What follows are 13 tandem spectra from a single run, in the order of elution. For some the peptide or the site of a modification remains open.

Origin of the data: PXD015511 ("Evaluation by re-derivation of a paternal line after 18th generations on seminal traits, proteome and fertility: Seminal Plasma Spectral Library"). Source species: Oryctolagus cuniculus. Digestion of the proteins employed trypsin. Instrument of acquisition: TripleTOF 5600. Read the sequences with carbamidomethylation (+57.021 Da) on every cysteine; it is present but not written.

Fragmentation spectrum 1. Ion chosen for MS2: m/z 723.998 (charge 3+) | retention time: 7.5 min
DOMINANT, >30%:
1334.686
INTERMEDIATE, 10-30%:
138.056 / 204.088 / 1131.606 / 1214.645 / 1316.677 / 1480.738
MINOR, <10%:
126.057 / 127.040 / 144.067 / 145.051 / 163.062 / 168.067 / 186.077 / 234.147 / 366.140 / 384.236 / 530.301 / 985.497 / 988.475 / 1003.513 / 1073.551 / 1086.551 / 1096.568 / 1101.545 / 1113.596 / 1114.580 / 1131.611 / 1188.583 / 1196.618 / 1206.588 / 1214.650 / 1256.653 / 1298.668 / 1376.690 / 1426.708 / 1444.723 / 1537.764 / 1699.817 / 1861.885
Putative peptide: VQREN(HexNAc2Hex3Fuc1)GTLSK
Est. probability: 90%
Modified residues: an N-glycan of composition HexNAc2Hex3Fuc1 on N5
Share of listed intensity explained: 63%
From protein: Alpha-1-acid glycoprotein (ORM1, P25227)
Taxon: Oryctolagus cuniculus
Precursor neutral mass: 2168.972 Da
Peak annotations: {"ox HexNAc fragment": 138.056, "ox HexNAc fragment": 144.067, "ox HexNAc-2H2O": 168.067, "ox HexNAc-H2O": 186.077, "ox HexNAc": 204.088, "y2": 234.147, "ox HexHexNAc": 366.140, "b3": 384.236, "b9": 985.497, "Y0": 1131.611, "Y1": 1334.686, "Y1+Fuc": 1480.738, "Y2": 1537.764, "Y3": 1699.817, "Y4": 1861.885}

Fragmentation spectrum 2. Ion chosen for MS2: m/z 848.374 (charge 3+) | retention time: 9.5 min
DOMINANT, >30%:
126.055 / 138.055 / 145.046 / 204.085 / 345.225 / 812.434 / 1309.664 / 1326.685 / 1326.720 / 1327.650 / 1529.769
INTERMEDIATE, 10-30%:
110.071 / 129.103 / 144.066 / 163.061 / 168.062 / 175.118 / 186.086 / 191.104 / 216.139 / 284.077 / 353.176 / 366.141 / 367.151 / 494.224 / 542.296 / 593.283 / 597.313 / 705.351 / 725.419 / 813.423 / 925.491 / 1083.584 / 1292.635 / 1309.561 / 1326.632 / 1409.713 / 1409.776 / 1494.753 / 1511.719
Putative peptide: EN(HexNAc2Hex5)GTLSKHDGIR
Est. probability: 90%
Modified residues: an N-glycan of composition HexNAc2Hex5 on N2
Share of listed intensity explained: 50%
From protein: Alpha-1-acid glycoprotein (ORM1, P25227)
Taxon: Oryctolagus cuniculus
Precursor neutral mass: 2542.100 Da
Peak annotations: {"immonium H": 110.071, "ox HexNAc fragment": 138.055, "ox HexNAc fragment": 144.066, "y1": 175.118, "ox HexNAc": 204.085, "y3": 345.225, "ox HexHexNAc": 366.141, "y10++": 542.296, "y5": 597.313, "y7": 812.434, "y10": 1083.584, "Y0": 1326.685, "Y1": 1529.769}

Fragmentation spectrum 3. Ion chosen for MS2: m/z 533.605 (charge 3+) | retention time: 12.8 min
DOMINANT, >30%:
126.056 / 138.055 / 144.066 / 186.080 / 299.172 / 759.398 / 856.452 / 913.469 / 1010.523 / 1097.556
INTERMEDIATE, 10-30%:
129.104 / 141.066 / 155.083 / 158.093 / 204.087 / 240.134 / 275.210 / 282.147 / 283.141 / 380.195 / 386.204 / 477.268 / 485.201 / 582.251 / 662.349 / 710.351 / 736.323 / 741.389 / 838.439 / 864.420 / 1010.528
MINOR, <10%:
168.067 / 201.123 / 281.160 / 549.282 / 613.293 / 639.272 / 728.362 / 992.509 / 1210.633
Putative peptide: no peptide assigned
Precursor neutral mass: 1597.793 Da

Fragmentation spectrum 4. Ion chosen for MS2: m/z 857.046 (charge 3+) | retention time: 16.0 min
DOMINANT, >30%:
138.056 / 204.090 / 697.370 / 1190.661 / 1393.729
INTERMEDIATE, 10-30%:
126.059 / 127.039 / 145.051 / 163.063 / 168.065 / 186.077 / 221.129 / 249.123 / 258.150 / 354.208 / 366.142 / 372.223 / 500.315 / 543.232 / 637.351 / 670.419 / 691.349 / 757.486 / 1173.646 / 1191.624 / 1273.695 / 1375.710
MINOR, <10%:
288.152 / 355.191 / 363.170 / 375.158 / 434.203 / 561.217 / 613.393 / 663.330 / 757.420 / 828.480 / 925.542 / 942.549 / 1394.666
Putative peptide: TFN(HexNAc2Hex6)ASGIKPQK
Est. probability: 90%
Modified residues: an N-glycan of composition HexNAc2Hex6 on N3
Share of listed intensity explained: 69%
From protein: Adhesion G-protein coupled receptor G2 (ADGRG2, G1SSU5)
Taxon: Oryctolagus cuniculus
Precursor neutral mass: 2568.116 Da
Peak annotations: {"ox HexNAc fragment": 138.056, "ox HexNAc-2H2O": 168.065, "ox HexNAc-H2O": 186.077, "ox HexNAc": 204.090, "a2": 221.129, "b2": 249.123, "y2-NH3": 258.150, "y3-NH3": 355.191, "b3": 363.170, "ox HexHexNAc": 366.142, "y3": 372.223, "b4": 434.203, "y4": 500.315, "y5": 613.393, "y6": 670.419, "b7": 691.349, "Y1++": 697.370, "y8": 828.480, "y9": 942.549, "Y0": 1190.661, "Y1": 1393.729}

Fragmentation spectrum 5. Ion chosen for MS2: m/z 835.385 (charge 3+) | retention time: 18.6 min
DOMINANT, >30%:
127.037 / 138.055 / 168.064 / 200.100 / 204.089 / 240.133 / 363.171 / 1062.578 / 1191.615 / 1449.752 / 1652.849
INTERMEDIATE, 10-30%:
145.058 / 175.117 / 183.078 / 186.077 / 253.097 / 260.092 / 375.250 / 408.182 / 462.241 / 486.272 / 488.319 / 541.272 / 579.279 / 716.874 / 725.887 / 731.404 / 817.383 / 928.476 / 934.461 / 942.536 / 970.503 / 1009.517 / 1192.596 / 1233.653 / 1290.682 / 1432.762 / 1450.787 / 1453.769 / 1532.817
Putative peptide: AQYVEKEN(HexNAc2Hex4)LTVR
Est. probability: 90%
Modified residues: an N-glycan of composition HexNAc2Hex4 on N8
Share of listed intensity explained: 53%
From protein: Complement component 4 binding protein alpha (C4BPA, G1T7A2)
Taxon: Oryctolagus cuniculus
Precursor neutral mass: 2503.133 Da
Peak annotations: {"ox HexNAc fragment": 138.055, "ox HexNAc-2H2O": 168.064, "y1": 175.117, "b2-NH3": 183.078, "ox HexNAc-H2O": 186.077, "b2": 200.100, "ox HexNAc": 204.089, "b3": 363.171, "b4": 462.241, "y4": 488.319, "y6": 731.404, "Y2++": 928.476, "y10-NH3": 1233.653, "Y0": 1449.752, "Y1": 1652.849}

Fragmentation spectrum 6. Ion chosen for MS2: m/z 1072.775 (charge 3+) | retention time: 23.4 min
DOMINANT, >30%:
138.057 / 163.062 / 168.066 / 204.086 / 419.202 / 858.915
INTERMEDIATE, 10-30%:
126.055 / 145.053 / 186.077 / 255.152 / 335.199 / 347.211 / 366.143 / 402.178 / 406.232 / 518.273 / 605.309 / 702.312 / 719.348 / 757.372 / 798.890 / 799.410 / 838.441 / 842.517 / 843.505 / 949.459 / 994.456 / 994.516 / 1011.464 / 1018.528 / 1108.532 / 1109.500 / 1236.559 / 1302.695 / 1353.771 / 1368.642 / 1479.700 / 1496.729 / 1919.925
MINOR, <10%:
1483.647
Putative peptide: RFDVSNFQN(HexNAc2Hex8)ATSK
Est. probability: 90%
Modified residues: an N-glycan of composition HexNAc2Hex8 on N9
Share of listed intensity explained: 61%
From protein: Angiotensin-converting enzyme (ACE, P12822)
Taxon: Oryctolagus cuniculus
Precursor neutral mass: 3215.303 Da
Peak annotations: {"ox HexNAc fragment": 138.057, "ox HexNAc-2H2O": 168.066, "ox HexNAc-H2O": 186.077, "ox HexNAc": 204.086, "ox HexHexNAc": 366.143, "b3-NH3": 402.178, "y4": 406.232, "b3": 419.202, "b4": 518.273, "b5": 605.309, "b6-NH3": 702.312, "b6": 719.348, "Y0++": 757.372, "Y1++": 858.915, "b8": 994.456, "b9": 1108.532, "Y2": 1919.925}

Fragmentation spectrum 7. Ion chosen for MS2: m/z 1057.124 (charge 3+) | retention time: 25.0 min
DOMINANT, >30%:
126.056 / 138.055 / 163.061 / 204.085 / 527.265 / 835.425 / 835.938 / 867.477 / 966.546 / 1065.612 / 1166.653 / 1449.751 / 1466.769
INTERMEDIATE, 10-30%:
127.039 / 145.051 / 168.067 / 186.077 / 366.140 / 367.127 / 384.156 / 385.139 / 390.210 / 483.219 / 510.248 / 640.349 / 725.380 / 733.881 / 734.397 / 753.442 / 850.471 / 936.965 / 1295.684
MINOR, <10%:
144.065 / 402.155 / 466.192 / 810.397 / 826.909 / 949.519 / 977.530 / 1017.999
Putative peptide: GN(HexNAc2Hex8)ETVVNLIHNTR
Est. probability: 90%
Modified residues: an N-glycan of composition HexNAc2Hex8 on N2
Share of listed intensity explained: 72%
Precursor neutral mass: 3168.350 Da
Peak annotations: {"ox HexNAc fragment": 138.055, "ox HexNAc fragment": 144.065, "ox HexNAc-2H2O": 168.067, "ox HexNAc-H2O": 186.077, "ox HexNAc": 204.085, "ox HexHexNAc": 366.140, "b4-H2O": 384.156, "b4-NH3": 385.139, "y3": 390.210, "b4": 402.155, "b5-H2O": 483.219, "y4-NH3": 510.248, "y4": 527.265, "y5": 640.349, "Y0++": 733.881, "y6": 753.442, "b8-NH3": 810.397, "Y1++": 835.425, "y7": 867.477, "Y2++": 936.965, "y8-NH3": 949.519, "y8": 966.546, "Y3++": 1017.999, "y9": 1065.612, "y10": 1166.653, "y11": 1295.684, "Y0": 1466.769}

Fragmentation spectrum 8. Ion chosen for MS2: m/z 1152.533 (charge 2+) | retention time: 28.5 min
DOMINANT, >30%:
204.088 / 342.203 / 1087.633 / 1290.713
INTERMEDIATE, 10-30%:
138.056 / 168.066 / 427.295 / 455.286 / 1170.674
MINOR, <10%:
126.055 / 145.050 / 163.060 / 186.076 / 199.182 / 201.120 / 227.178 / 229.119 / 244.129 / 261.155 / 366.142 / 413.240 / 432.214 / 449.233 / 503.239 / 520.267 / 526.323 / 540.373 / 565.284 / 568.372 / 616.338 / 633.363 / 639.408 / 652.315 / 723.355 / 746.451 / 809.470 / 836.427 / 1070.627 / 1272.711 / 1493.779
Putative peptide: LLDIIASTN(HexNAc2Hex5)K
Est. probability: 90%
Modified residues: an N-glycan of composition HexNAc2Hex5 on N9
Share of listed intensity explained: 84%
From protein: Beta-hexosaminidase (HEXB, G1SNQ8)
Taxon: Oryctolagus cuniculus
Precursor neutral mass: 2303.051 Da
Peak annotations: {"ox HexNAc fragment": 138.056, "ox HexNAc-2H2O": 168.066, "ox HexNAc-H2O": 186.076, "a2": 199.182, "ox HexNAc": 204.088, "b2": 227.178, "internal-LD": 229.119, "y2-NH3": 244.129, "y2": 261.155, "b3": 342.203, "ox HexHexNAc": 366.142, "internal-DIIA": 413.240, "a4": 427.295, "y4-NH3": 432.214, "y4": 449.233, "b4": 455.286, "y5-NH3": 503.239, "y5": 520.267, "a5": 540.373, "b5": 568.372, "y6-NH3": 616.338, "y6": 633.363, "b6": 639.408, "y7": 746.451, "b8-H2O": 809.470, "Y0": 1087.633, "Y1": 1290.713, "Y2": 1493.779}

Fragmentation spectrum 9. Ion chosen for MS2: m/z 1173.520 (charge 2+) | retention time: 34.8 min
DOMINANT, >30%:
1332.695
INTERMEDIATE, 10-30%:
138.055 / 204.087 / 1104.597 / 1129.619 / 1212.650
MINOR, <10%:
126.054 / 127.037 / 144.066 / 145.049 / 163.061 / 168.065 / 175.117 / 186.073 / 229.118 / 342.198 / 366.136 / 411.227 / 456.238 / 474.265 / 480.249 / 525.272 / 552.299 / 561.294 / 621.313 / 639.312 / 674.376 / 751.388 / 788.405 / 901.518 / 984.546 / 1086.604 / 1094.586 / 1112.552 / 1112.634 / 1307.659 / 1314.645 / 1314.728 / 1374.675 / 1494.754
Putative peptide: LDLN(HexNAc2Hex5)ISLGER
Est. probability: 90%
Modified residues: an N-glycan of composition HexNAc2Hex5 on N4
Share of listed intensity explained: 73%
From protein: Carboxylic ester hydrolase (CES5A, G1SRM0)
Taxon: Oryctolagus cuniculus
Precursor neutral mass: 2345.025 Da
Peak annotations: {"ox HexNAc fragment": 138.055, "ox HexNAc fragment": 144.066, "ox HexNAc-2H2O": 168.065, "y1": 175.117, "ox HexNAc-H2O": 186.073, "ox HexNAc": 204.087, "b2": 229.118, "b3": 342.198, "ox HexHexNAc": 366.136, "b4": 456.238, "y4": 474.265, "b5-NH3": 552.299, "y5": 561.294, "y6": 674.376, "y8": 901.518, "Y0": 1129.619, "Y1": 1332.695}

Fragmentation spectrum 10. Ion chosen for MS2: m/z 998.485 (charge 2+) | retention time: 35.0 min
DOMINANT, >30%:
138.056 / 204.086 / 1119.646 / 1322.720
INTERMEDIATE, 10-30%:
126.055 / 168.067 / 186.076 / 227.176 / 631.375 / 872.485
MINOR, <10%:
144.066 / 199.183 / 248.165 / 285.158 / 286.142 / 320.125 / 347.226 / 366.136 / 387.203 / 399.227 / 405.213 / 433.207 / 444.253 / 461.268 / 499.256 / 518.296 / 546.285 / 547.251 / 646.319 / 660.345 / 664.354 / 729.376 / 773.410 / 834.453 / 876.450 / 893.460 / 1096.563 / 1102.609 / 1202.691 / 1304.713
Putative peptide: ILFDGLN(HexNAc2Hex2Fuc1)VTK
Est. probability: 90%
Modified residues: an N-glycan of composition HexNAc2Hex2Fuc1 on N7
Share of listed intensity explained: 78%
From protein: NME/NM23 nucleoside diphosphate kinase 6 (NME6, G1TXB1)
Taxon: Oryctolagus cuniculus
Precursor neutral mass: 1994.955 Da
Peak annotations: {"ox HexNAc fragment": 138.056, "ox HexNAc fragment": 144.066, "ox HexNAc-2H2O": 168.067, "ox HexNAc-H2O": 186.076, "a2": 199.183, "ox HexNAc": 204.086, "b2": 227.176, "y2": 248.165, "y3": 347.226, "ox HexHexNAc": 366.136, "internal-LFDG": 433.207, "y4-NH3": 444.253, "y4": 461.268, "a5": 518.296, "b5": 546.285, "y6": 631.375, "y7-NH3": 729.376, "b7": 773.410, "b8": 872.485, "y8-NH3": 876.450, "y8": 893.460, "Y0": 1119.646, "Y1": 1322.720}

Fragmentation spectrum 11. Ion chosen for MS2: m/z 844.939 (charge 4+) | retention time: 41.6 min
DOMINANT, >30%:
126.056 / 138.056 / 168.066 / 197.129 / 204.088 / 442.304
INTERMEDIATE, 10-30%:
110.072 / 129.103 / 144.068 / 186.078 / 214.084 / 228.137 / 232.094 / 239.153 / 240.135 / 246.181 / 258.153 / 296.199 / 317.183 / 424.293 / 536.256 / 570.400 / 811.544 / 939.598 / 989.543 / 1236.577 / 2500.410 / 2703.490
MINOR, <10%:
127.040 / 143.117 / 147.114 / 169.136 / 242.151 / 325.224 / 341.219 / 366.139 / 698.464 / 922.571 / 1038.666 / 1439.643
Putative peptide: SSGIENITYRDLLVQIQKPVVK, glycosylated (about 876 Da of glycan, composition uncertain)
Est. probability: 90%
Precursor neutral mass: 3375.727 Da
Peak annotations: {"y1-H2O": 129.103, "ox HexNAc fragment": 138.056, "ox HexNAc fragment": 144.068, "y1": 147.114, "ox HexNAc-2H2O": 168.066, "ox HexNAc-H2O": 186.078, "internal-PV": 197.129, "ox HexNAc": 204.088, "b3-H2O": 214.084, "internal-NI": 228.137, "b3": 232.094, "internal-QI": 242.151, "y2": 246.181, "internal-PVV": 296.199, "internal-KPV": 325.224, "y6-NH3++": 341.219, "ox HexHexNAc": 366.139, "y4-H2O": 424.293, "y4": 442.304, "y5": 570.400, "y6": 698.464, "y7": 811.544, "y8-NH3": 922.571, "y8": 939.598, "y9": 1038.666, "b11": 1236.577, "Y0": 2500.410, "Y1": 2703.490}

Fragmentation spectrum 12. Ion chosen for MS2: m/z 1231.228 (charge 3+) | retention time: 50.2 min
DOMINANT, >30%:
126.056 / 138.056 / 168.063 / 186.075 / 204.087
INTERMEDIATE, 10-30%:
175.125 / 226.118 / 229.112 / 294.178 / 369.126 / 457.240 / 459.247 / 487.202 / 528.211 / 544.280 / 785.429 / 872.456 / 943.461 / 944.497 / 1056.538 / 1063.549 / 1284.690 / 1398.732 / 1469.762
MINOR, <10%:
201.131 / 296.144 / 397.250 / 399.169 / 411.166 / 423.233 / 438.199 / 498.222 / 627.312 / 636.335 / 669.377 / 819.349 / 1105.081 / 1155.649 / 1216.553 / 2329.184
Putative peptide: LKNETAANEVLASIQSYFK with an N-glycan of about 1566 Da, composition not settled
Est. probability: 90%
Precursor neutral mass: 3690.662 Da
Peak annotations: {"ox HexNAc fragment": 138.056, "ox HexNAc-2H2O": 168.063, "ox HexNAc-H2O": 186.075, "ox HexNAc": 204.087, "y2": 294.178, "y3": 457.240, "y4": 544.280, "y6": 785.429, "y7": 872.456, "Y0++": 1063.549, "y10": 1155.649, "y11": 1284.690, "y12": 1398.732, "y13": 1469.762, "Y1": 2329.184}

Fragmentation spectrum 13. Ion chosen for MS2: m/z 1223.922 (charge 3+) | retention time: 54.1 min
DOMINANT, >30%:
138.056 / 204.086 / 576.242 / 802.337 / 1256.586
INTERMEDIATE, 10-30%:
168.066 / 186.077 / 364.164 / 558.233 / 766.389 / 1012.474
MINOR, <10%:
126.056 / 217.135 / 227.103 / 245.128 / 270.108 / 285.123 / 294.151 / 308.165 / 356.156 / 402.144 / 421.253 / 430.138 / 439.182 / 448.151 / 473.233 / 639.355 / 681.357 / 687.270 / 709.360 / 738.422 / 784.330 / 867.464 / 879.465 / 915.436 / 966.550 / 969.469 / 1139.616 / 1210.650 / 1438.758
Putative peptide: no confident match
Precursor neutral mass: 3668.744 Da